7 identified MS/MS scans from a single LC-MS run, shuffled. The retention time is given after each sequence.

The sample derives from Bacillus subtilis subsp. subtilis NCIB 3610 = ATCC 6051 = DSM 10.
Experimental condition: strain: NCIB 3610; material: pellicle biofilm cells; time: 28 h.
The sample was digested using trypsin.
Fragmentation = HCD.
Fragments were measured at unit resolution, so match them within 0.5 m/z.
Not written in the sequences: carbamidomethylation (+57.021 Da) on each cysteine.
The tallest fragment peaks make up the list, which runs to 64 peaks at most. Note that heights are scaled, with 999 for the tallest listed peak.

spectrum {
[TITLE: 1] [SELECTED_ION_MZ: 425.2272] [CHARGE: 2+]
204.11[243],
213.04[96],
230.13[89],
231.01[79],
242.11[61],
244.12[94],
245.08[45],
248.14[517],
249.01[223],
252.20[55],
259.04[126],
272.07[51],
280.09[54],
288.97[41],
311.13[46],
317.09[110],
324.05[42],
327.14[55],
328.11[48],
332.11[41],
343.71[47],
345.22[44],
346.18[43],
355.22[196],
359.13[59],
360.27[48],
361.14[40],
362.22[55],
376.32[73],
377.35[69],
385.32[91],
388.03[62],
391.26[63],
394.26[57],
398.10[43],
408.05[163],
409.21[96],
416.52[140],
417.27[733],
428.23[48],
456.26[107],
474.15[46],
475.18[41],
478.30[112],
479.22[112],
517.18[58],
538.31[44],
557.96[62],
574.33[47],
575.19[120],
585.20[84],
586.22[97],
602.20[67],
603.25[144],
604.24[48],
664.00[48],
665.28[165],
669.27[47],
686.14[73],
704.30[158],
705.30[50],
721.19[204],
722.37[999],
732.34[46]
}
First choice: KGWTETK
Reliability: high, 98%
Peak labels: 230.13 y2-H2O+; 248.14 y2+; 355.22 b3-NH3+; 359.13 y3-H2O+; 416.52 precursor-H2O++; 456.26 b4-NH3+; 478.30 y4+; 585.20 b5-NH3+; 602.20 b5+; 704.30 y6-NH3+; 705.30 y6-NH3+ 13C; 721.19 y6+
Eluted at 16.9 min

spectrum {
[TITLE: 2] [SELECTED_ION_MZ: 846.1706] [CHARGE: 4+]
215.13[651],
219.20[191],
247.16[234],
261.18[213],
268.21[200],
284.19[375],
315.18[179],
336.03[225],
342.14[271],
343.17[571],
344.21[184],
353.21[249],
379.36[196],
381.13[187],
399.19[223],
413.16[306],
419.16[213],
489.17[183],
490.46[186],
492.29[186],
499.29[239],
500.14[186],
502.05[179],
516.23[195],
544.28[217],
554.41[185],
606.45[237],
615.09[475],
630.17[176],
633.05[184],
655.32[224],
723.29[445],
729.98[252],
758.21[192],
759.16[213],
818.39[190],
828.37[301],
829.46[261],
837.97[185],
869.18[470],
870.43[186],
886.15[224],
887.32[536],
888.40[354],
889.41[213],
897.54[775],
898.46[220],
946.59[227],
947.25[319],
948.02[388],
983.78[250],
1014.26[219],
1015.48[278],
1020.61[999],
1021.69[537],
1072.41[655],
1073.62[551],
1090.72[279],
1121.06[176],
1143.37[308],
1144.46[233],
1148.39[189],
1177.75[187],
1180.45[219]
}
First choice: TLQPLGLYAANSIFVGDYLTTAGQEETEDHK
Reliability: high, 99%
Peak labels: 215.13 b2+; 284.19 y2+; 315.18 a3+ or y5++; 343.17 b3+; 381.13 y3-H2O+; 399.19 y3+; 723.29 b7+; 729.98 y13++; 758.21 y6+; 869.18 y15++; 887.32 y7+; 888.40 y7+ 13C; 897.54 y16++; 947.25 y17++; 1015.48 y8+; 1020.61 y18++; 1072.41 y9+; 1143.37 y10+; 1144.46 y10+ 13C; 1177.75 y21++
Eluted at 61.1 min

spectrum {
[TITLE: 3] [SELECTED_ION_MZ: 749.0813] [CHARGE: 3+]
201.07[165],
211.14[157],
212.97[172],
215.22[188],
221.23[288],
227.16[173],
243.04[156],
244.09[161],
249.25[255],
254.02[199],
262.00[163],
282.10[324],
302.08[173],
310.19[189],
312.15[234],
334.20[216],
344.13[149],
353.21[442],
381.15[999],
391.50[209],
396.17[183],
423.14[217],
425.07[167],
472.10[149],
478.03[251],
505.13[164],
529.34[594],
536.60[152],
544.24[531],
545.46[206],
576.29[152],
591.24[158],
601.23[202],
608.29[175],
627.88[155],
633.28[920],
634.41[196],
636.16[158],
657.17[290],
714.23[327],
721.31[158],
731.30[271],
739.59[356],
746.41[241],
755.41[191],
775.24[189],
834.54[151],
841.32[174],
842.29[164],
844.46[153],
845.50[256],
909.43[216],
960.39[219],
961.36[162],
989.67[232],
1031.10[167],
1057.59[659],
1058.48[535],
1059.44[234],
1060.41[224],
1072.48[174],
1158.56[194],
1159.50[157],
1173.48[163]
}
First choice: [Gln->pyro-Glu]-QAVVYLGMIETPDVLPLLYK
Reliability: high, 99%
Peak labels: 254.02 a3+; 282.10 b3+; 310.19 y2+; 353.21 a4+; 381.15 b4+; 529.34 y9++; 544.24 b5+ or b10++; 633.28 y5+; 634.41 y5+ 13C; 714.23 b7+; 746.41 y6+; 845.50 y7+; 960.39 y8+; 961.36 y8+ 13C; 1057.59 y9+; 1058.48 y9+ 13C; 1158.56 y10+; 1159.50 y10+ 13C
Eluted at 78.2 min

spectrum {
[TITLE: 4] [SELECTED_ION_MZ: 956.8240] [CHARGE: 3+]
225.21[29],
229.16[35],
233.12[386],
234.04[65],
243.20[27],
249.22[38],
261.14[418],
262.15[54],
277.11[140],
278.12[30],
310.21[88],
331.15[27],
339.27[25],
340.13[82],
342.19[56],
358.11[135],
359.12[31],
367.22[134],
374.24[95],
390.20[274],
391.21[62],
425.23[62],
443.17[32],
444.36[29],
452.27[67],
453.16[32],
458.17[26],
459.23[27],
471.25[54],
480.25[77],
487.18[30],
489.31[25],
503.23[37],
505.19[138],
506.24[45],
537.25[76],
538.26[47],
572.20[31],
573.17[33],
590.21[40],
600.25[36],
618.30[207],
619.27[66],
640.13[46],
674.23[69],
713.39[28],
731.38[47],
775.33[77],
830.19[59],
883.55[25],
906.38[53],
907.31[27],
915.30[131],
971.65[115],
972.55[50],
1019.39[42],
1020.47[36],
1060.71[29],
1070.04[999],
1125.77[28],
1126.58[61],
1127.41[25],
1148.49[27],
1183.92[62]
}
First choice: IFELDIPVLGICYGMQLMTHYLGGK
Reliability: high, 99%
Peak labels: 233.12 a2+; 261.14 y3+ or b2+; 374.24 y4+; 390.20 b3+; 391.21 b3+ 13C; 503.23 b4+; 537.25 y5+; 600.25 b5-H2O+; 618.30 b5+; 619.27 b5+ 13C; 731.38 b6+; 775.33 y7+; 915.30 y16++; 971.65 y17++
Eluted at 81.5 min

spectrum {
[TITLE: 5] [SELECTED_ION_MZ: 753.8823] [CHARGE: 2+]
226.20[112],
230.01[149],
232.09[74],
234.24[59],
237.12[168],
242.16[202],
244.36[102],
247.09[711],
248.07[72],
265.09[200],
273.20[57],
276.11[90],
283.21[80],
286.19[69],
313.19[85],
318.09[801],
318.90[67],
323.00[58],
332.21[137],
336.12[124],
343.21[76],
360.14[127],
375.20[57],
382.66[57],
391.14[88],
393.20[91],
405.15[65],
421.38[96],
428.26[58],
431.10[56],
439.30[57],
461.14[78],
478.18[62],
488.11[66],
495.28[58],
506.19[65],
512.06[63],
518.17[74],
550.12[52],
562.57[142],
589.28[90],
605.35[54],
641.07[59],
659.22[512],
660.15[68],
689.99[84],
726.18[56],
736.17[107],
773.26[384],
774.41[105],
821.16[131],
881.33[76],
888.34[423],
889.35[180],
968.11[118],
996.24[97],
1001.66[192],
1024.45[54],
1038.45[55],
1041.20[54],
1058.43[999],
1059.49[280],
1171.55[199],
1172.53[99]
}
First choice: YTAIGIDNPTTQGR
Reliability: high, 99%
Peak labels: 232.09 y2+; 237.12 a2+; 247.09 b2-H2O+; 265.09 b2+; 318.09 b3-H2O+; 336.12 b3+; 343.21 y3-NH3+; 360.14 y3+; 431.10 b4-H2O+; 461.14 y4+; 478.18 a5+; 488.11 b5-H2O+; 506.19 b5+; 659.22 y6+; 660.15 y6+ 13C; 773.26 y7+; 774.41 y7+ 13C; 888.34 y8+; 889.35 y8+ 13C; 1058.43 y10+; 1059.49 y10+ 13C; 1171.55 y11+; 1172.53 y11+ 13C
Eluted at 31.9 min

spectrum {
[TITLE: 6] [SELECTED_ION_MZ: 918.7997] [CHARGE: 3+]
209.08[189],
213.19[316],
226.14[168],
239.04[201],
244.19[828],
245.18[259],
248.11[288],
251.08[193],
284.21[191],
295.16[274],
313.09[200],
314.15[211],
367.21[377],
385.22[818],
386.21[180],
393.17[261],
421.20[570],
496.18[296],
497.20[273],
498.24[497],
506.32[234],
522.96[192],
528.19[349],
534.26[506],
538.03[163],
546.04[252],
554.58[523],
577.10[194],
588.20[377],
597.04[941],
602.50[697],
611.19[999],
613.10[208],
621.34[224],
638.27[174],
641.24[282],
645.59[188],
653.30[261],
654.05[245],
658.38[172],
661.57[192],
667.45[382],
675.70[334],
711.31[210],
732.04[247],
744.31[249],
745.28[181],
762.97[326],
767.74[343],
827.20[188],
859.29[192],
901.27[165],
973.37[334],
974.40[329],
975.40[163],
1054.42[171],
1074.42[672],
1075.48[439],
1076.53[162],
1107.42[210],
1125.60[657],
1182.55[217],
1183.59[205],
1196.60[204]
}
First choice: VLAHISKDENLIEAFTNDMDIHTK
Reliability: high, 99%
Peak labels: 213.19 b2+; 248.11 y2+; 284.21 b3+; 385.22 y3+; 386.21 y3+ 13C; 393.17 a4+; 421.20 b4+; 498.24 y4+; 534.26 b5+; 554.58 b10++; 588.20 y15+++; 611.19 y10++ or b11++; 621.34 b6+; 658.38 b12-H2O++; 667.45 b12++; 711.31 y12++; 732.04 b13++; 744.31 y6+; 767.74 y13++ or b14++; 859.29 y7+; 973.37 y8+; 1074.42 y9+; 1075.48 y9+ 13C; 1107.42 b10+
Eluted at 50.6 min

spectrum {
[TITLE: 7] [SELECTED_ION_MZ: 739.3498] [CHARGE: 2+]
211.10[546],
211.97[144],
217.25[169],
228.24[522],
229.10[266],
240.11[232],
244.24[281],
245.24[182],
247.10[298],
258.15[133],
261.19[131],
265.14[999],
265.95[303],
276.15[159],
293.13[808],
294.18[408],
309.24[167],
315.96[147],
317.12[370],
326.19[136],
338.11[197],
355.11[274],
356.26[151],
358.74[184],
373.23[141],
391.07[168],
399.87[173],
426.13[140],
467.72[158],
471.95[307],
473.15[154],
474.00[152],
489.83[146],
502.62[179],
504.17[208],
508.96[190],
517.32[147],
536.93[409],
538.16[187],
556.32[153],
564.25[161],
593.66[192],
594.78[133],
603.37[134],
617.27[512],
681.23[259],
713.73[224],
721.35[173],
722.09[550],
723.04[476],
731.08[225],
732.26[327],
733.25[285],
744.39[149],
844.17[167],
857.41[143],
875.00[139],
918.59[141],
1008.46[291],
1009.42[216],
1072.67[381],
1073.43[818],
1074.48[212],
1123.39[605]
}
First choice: VQQDFQDNGEGIK
Reliability: high, 99%
Peak labels: 211.10 b2-NH3+; 228.24 b2+; 309.24 y6++; 317.12 y3+; 338.11 b3-H2O+; 504.17 y9++; 617.27 y6+; 732.26 y7+
Eluted at 24.2 min